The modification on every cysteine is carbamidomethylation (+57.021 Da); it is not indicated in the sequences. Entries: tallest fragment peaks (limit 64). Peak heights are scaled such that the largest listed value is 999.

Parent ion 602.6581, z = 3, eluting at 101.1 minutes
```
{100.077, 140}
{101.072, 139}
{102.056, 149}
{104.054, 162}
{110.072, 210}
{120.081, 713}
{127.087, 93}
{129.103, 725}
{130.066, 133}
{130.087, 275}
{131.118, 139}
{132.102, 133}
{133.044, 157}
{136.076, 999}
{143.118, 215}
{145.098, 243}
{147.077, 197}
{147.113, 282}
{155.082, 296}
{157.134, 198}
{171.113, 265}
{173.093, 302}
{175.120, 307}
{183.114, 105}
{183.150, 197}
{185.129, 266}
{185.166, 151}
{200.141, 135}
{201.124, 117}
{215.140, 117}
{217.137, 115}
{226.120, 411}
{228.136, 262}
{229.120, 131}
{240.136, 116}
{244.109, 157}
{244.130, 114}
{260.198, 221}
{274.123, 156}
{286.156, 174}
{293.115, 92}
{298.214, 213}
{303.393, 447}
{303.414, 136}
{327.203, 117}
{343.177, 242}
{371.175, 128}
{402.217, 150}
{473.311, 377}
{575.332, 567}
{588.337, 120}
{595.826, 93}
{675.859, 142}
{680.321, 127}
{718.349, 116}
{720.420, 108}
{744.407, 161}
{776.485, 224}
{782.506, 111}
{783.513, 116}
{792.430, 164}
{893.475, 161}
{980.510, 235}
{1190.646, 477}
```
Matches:
#1 ATAVLCPLSTGFDPTKK	99%
Modified residues: only the fixed ones
Molecular formula: C80H132N20O25S
Theoretical neutral mass: 1804.9393 Da
Precursor mass error: +7.3 ppm
Precursor neutral mass: 1804.952 Da
Peak labels:
- imm. F, 120.081
- y1-H2O, 129.103
- y1-NH3, 130.087
- imm. C(cam), 133.044
- a2, 145.098
- y1, 147.113
- b2-H2O, 155.082
- b2, 173.093
- b3-H2O, 226.120
- b3, 244.130
- y5-NH3^2, 286.156
- PTK internal, 327.203
- LCP internal, 371.175
- y4, 473.311
- y5, 588.337
- y11^2, 595.826
- y7, 792.430
- y8, 893.475
- y9, 980.510
- y11, 1190.646

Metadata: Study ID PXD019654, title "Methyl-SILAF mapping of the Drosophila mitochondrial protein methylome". Species: Drosophila melanogaster. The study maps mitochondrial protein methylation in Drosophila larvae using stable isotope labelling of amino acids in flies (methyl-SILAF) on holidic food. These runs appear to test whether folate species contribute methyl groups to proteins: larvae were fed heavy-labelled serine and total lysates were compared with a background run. Protease for the digest: trypsin. The data were collected using HCD fragmentation.